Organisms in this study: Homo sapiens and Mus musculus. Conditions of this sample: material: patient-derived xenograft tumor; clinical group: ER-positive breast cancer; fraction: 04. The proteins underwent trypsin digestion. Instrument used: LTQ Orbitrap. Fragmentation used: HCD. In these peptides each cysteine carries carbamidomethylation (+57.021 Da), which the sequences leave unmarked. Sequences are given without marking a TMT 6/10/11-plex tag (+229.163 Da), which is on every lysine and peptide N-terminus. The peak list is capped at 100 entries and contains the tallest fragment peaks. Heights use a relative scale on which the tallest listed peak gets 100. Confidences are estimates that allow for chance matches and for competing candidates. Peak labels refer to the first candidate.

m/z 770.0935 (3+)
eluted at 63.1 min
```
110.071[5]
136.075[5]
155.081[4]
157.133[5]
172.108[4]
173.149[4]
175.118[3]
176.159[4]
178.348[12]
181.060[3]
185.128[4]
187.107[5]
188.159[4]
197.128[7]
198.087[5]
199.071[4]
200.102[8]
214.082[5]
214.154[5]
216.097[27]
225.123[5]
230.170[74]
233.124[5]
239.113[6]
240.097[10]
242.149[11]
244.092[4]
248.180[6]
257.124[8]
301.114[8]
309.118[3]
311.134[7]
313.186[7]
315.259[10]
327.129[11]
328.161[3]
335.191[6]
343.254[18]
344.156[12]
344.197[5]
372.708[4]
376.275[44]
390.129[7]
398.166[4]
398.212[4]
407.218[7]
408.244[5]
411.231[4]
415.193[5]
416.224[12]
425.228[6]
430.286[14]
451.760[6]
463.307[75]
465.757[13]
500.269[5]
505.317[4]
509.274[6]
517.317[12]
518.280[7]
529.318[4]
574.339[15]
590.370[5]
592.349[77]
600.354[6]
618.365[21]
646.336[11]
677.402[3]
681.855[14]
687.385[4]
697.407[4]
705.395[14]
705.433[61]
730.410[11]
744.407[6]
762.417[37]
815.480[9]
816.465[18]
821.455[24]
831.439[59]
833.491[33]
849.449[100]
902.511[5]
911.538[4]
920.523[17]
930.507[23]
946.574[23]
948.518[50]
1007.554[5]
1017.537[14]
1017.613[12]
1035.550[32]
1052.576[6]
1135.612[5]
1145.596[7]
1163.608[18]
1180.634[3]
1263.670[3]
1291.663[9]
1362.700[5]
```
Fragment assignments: 849.449 b7, 592.349 y3, 463.307 y2, 230.170 tag ion, 705.433 y4, 831.439 b7-H2O, 948.518 b8, 376.275 y1, 762.417 b6, 833.491 y5, 1035.550 b9, 216.097 int. SQ, 821.455 a7, 946.574 y6, 930.507 b8-H2O, 618.365 b4, 343.254 b1, 1163.608 b10, 816.465 y5-NH3, 920.523 a8, 574.339 y3-H2O, 1017.537 b9-H2O, 705.395 b5, 430.286 b2, 517.317 b3, 1017.613 y7, 344.156 int. SQQ, 242.149 int. LQ, 315.259 a1, 1291.663 b11, 815.480 y5-H2O, 257.124 int. QQ, 200.102 int. QA, 313.186 int. QAL, 1145.596 b10-H2O, 600.354 b4-H2O, 744.407 b6-H2O, 187.107 int. SV, 1362.700 b12, 1135.612 a10, 1007.554 a9, 214.154 int. LQ-CO, 590.370 a4, 198.087 int. SQ-H2O, 157.133 int. AL-CO, 408.244 y5-H2O++, 415.193 int. SQQA, 687.385 b5-H2O, 185.128 int. AL, 172.108 int. QA-CO, 677.402 a5, 1263.670 a11, 328.161 int. QQA
First choice: ISSTSGSVSQQALQLESK, secure, 99%
Mods: only the fixed ones
Intensity explained: 79%
Cleavages seen: 17 of 17
Precursor neutral mass: 2307.259 Da
Order not fixed by the main ion series: none